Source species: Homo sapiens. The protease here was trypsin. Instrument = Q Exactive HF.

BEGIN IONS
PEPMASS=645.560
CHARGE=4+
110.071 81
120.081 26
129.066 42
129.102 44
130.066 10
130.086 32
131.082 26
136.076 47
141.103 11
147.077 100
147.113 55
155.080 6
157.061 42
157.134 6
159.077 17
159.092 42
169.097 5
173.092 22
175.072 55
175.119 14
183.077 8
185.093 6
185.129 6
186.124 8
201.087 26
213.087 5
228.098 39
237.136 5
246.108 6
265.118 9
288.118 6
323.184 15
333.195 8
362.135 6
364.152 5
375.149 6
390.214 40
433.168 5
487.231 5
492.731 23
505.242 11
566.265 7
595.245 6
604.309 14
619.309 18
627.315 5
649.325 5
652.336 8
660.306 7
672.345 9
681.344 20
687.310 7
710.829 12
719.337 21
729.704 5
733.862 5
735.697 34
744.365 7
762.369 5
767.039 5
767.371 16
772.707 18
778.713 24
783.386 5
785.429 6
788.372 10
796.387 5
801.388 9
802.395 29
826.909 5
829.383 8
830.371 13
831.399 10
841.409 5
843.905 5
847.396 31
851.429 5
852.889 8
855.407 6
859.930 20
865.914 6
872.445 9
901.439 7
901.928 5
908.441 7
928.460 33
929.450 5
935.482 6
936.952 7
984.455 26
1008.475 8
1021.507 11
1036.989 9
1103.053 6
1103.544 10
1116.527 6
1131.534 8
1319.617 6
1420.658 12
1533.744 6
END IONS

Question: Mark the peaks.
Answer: H immonium = 110.071 | F immonium = 120.081 | y1-H2O = 129.102 | y1-NH3 = 130.086 | SA-CO internal = 131.082 | Y immonium = 136.076 | a2 = 147.077 | y1 = 147.113 | b2-H2O = 157.061 | SA internal = 159.077 | W immonium = 159.092 | AE-CO internal = 173.092 | b2 = 175.072 | AE-H2O internal = 183.077 | AE internal = 201.087 | b3-H2O = 228.098 | VH internal = 237.136 | b3 = 246.108 | SAE internal = 288.118 | HK(cam) internal = 323.184 | y2 = 333.195 | AEY internal = 364.152 | b4 = 375.149 | y3 = 390.214 | y4-H2O = 487.231 | y8++ = 492.731 | y4 = 505.242 | y9++ = 566.265 | y5 = 604.309 | y15+++ = 619.309 | y16+++ = 652.336 | y11++ = 660.306 | y17+++ = 681.344 | y12++ = 710.829 | y6 = 719.337 | y18+++ = 735.697 | y13++ = 767.371 | y19+++ = 778.713 | y20+++ = 802.395 | y7-H2O = 829.383 | y7-NH3 = 830.371 | y21+++ = 831.399 | y7 = 847.396 | y14++ = 859.930 | y15++ = 928.460 | y8 = 984.455 | y17++ = 1021.507 | y9 = 1131.534 | y12 = 1420.658 | y13 = 1533.744

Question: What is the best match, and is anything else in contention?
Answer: SSAEYSVHK(cam)ITSTFHQDVDGWK (prob. 85%)

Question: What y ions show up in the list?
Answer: y1, y2, y3, y4, y5, y6, y7, y8, y9, y11, y12, y13, y14, y15, y16, y17, y18, y19, y20 and y21.

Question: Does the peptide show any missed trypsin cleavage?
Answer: No.